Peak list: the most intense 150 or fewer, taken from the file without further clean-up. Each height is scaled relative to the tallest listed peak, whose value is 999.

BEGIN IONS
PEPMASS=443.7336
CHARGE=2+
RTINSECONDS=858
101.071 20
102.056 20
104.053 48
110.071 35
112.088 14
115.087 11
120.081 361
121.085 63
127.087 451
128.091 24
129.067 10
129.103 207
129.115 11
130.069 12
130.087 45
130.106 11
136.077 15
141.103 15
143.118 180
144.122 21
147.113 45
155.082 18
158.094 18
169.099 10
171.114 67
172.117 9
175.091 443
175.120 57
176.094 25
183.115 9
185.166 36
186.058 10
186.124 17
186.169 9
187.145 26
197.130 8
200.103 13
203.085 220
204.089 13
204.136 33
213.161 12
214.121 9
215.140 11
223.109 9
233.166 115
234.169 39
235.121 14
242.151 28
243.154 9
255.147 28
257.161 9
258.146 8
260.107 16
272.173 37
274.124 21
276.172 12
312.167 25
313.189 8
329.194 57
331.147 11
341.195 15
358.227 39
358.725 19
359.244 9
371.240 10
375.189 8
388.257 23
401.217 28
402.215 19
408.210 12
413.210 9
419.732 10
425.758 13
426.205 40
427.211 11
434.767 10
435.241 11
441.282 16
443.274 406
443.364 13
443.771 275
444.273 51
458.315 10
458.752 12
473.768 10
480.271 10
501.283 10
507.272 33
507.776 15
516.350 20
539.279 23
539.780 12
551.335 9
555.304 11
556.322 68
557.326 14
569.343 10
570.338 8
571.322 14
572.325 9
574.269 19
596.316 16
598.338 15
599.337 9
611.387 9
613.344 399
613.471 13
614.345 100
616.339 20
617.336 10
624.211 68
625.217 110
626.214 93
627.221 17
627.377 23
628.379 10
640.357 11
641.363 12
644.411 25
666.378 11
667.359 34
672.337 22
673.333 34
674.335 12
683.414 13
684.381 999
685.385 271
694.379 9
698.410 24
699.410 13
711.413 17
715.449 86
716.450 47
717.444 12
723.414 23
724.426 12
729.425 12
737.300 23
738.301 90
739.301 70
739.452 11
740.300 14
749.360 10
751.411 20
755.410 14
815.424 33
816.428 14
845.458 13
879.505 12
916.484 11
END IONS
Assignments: y1 at 175.120, y3 at 329.194, y7 at 684.381, y8 at 815.424, b2 at 203.085, b3 at 260.107, y1-NH3 at 158.094, y3-NH3 at 312.167, y7-NH3 at 667.359, a2 at 175.091, Imm-M at 104.053, Imm-R-NH3 at 112.088, Imm-R at 129.115, a2 M+1 at 176.094, b2 M+1 at 204.089, y7 M+1 at 685.385, y8 M+1 at 816.428
Candidates, best first:
1. AMGINAPGR - probable, 95%
Chemical formula: C36H63N13O11S | Precursor error: +4.0 ppm | Explained intensity: 31% | Cleavages seen: 5 of 8 | From protein: NTP transferase domain-containing protein (GFC01_14660, A0A6N7IWE3) | Measured neutral mass: 885.453 Da | Order taken from the database: I4-A6, P7-G8

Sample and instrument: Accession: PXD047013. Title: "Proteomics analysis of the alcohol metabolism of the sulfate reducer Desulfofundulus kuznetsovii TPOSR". Species: Desulfofundulus sp. TPOSR. Digestion protease: trypsin. Instrument: Orbitrap Exploris 480, HCD.